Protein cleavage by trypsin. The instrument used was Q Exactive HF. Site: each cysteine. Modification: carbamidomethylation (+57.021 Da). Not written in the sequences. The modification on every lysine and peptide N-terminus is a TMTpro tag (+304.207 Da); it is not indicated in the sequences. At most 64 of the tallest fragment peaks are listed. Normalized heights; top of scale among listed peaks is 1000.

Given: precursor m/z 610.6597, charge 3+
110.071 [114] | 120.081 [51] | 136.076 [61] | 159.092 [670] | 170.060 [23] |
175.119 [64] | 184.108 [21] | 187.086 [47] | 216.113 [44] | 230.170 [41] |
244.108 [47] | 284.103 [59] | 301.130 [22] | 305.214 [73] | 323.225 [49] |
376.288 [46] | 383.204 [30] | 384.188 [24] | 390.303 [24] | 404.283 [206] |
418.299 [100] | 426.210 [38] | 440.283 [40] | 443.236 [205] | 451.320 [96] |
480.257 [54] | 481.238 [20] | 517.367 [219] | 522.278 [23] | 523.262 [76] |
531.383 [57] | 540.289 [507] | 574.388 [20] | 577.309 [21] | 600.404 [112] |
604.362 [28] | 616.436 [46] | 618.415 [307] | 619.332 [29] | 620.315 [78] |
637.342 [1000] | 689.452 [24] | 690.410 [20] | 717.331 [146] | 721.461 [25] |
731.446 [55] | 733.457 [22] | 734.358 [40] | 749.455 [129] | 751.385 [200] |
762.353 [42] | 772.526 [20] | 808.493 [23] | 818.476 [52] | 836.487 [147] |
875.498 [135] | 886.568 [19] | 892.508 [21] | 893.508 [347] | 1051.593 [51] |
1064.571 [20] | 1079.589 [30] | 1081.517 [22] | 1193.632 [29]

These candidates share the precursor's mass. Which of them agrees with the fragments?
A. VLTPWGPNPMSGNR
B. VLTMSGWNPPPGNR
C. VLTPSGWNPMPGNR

Answer: B
Matches among the b and y ions: 4 for A, 14 for B and 5 for C.

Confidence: 0.99
Explained peaks:
* 175.119 = y1
* 443.236 = y4
* 540.289 = y5
* 637.342 = y6
* 751.385 = y7
* 1081.517 = y10
* 404.283 = b1
* 517.367 = b2
* 618.415 = b3
* 749.455 = b4
* 836.487 = b5
* 893.508 = b6
* 1079.589 = b7
* 1193.632 = b8
* 426.210 = y4-NH3
* 523.262 = y5-NH3
* 620.315 = y6-NH3
* 734.358 = y7-NH3
* 600.404 = b3-H2O
* 731.446 = b4-H2O
* 818.476 = b5-H2O
* 875.498 = b6-H2O
* 376.288 = a1
* 721.461 = a4
* 808.493 = a5
* 1051.593 = a7
* 216.113 = int GW-CO
* 244.108 = int GW
* 301.130 = int WN
* 159.092 = imm. W
* 305.214 = tag ion